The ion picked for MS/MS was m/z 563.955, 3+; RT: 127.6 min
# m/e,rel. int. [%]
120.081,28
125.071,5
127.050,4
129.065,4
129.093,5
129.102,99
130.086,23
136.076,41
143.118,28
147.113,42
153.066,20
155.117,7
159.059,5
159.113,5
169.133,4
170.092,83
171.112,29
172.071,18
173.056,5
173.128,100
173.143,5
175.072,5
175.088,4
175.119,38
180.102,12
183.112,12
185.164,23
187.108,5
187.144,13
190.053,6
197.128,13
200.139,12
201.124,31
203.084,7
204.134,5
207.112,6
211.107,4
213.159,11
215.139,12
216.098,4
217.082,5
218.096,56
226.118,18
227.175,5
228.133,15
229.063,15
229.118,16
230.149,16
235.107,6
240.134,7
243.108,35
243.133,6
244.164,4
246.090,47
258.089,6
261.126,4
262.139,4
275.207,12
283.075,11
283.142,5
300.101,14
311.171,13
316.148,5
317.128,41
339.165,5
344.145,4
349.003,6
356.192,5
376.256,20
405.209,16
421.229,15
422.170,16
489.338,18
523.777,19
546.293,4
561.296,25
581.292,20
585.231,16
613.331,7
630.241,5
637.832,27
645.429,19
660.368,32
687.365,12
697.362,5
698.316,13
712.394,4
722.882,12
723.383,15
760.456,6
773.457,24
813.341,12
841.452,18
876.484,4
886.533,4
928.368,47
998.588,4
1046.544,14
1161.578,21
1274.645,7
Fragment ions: 147.113 is y1 +K, 275.207 is y2 +K, 376.256 is y3 +T, 489.338 is y4 +I, 645.429 is y6 +GV, 760.456 is y7 +D, 1046.544 is y10 +GDN, 523.777 is y10^2+, 1161.578 is y11 +D, 581.292 is y11^2+, 1274.645 is y12 +L, 637.832 is y12^2+, 687.365 is y13^2+ +V, 722.882 is y14^2+ +A, 246.090 is b2 +NM, 317.128 is b3 +A, 129.102 is y1-H2O, 130.086 is y1-NH3, 229.063 is b2-NH3, 300.101 is b3-NH3, 218.096 is a2, 723.383 is y14^2+ isotope
Peptide call: NMAVLDGDNDGVITKK [0.99]
Modifications: none; Cleavages seen: 11 of 15; Protein: JmjC domain-containing protein (TRIADDRAFT_57484, B3RZK0); Measured neutral mass: 1688.843 Da; Order taken from the database: N1-M2, G7-N9, G11-V12

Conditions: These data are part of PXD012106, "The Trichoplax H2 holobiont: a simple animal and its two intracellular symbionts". Sample source (organism): Trichoplax sp. H2. The sample: material: whole animals. The digesting enzyme was trypsin. Peptides were fragmented with HCD and the spectra were recorded on Q Exactive.